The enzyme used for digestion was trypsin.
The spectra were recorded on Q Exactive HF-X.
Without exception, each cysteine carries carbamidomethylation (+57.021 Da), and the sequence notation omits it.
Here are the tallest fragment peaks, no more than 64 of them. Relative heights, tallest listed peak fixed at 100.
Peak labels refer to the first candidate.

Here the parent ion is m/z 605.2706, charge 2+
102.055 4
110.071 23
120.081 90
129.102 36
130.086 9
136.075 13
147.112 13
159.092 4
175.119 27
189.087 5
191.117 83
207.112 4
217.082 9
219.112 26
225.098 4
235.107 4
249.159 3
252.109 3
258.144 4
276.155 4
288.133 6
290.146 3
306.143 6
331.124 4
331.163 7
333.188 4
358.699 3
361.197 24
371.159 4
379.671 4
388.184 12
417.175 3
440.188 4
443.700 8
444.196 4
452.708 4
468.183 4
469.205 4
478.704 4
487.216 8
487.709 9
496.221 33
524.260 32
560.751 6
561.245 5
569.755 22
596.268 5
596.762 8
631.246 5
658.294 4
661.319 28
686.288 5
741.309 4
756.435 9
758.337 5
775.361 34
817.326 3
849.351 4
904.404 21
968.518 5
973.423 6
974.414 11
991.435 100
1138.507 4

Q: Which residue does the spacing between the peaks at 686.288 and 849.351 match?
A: A gap of 163.063 fits tyrosine (Y), residue mass 163.063.

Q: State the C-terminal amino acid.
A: That is arginine (R).

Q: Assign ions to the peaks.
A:
imm E: 102.055
imm H: 110.071
imm F: 120.081
imm Y: 136.075
imm W: 159.092
y1: 175.119
int(SE-CO): 189.087
a2: 191.117
int(FS-CO): 207.112
int(SE): 217.082
b2: 219.112
int(FS): 235.107
int(NH): 252.109
b3-H2O: 288.133
b3: 306.143
int(SEN): 331.124
y4++: 331.163
y2: 361.197
y5-NH3++: 379.671
y5++: 388.184
b4-H2O: 417.175
y6-H2O++: 443.700
y6-NH3++: 444.196
y6++: 452.708
int(SENH): 468.183
y7-H2O++: 487.216
y7-NH3++: 487.709
y7++: 496.221
y3: 524.260
y8-H2O++: 560.751
y8-NH3++: 561.245
y8++: 569.755
p-H2O++: 596.268
p-NH3++: 596.762
a6: 658.294
y4: 661.319
b6: 686.288
y5-NH3: 758.337
y5: 775.361
b7: 849.351
y6: 904.404
y7-H2O: 973.423
y7-NH3: 974.414
y7: 991.435
y8: 1138.507

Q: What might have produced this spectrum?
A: AFSENHYWR
Probability correct: 0.90

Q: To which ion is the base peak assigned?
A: The peak at m/z 991.435 belongs to y7, i.e. the last 7 residues (SENHYWR), charge 1+.

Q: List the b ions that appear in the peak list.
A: b2, b3, b6 and b7.

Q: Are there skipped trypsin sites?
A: Count: 0.